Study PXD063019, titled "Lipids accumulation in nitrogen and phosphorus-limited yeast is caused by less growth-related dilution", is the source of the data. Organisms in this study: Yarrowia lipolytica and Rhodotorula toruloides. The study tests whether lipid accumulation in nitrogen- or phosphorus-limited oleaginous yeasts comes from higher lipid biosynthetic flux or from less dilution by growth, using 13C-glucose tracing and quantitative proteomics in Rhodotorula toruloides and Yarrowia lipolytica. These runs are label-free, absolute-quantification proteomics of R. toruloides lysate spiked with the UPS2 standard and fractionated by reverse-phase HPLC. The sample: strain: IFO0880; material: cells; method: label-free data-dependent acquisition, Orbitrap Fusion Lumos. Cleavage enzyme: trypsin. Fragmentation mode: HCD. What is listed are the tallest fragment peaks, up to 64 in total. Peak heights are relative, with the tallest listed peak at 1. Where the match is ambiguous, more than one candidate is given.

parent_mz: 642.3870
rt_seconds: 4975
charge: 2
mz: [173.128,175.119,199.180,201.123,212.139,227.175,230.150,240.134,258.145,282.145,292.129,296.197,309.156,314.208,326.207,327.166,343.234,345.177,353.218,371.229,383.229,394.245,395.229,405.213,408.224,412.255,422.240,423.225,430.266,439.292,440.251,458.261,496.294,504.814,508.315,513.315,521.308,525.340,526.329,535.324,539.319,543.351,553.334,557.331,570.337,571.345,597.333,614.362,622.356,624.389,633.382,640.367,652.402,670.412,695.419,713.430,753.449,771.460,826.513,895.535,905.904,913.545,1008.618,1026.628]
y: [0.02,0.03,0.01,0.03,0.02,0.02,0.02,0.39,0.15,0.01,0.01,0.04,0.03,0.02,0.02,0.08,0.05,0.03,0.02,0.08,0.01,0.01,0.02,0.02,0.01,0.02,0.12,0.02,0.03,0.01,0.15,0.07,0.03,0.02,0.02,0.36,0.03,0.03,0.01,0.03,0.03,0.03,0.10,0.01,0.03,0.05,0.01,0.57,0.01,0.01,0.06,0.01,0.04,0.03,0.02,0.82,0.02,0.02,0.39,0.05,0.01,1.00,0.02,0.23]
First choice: GSILSLVTPQLR (confidence 99%)
Mods: none
Formula: C57H102N16O17
Theoretical neutral mass: 1282.7609 Da
Precursor mass error: -1.1 ppm
Bond coverage: 7 of 11
Observed mass: 1282.759 Da
Identified fragments: 173.128: SI-CO internal; 175.119: y1; 199.180: IL-CO internal; 201.123: SI internal; 227.175: IL internal; 230.150: a3; 240.134: b3-H2O; 258.145: b3; 296.197: SIL-H2O internal; 309.156: TPQ-H2O internal; 314.208: SIL internal; 327.166: TPQ internal; 343.234: a4; 353.218: b4-H2O; 371.229: b4; 430.266: a5; 440.251: b5-H2O; 458.261: b5; 504.814: y9-H2O++; 513.315: y4; 543.351: a6; 553.334: b6-H2O; 571.345: b6; 597.333: y5-NH3; 614.362: y5; 633.382: precursor-H2O++; 652.402: b7-H2O; 670.412: b7; 695.419: y6-H2O; 713.430: y6; 753.449: b8-H2O; 771.460: b8; 826.513: y7; 895.535: y8-H2O; 913.545: y8; 1008.618: y9-H2O; 1026.628: y9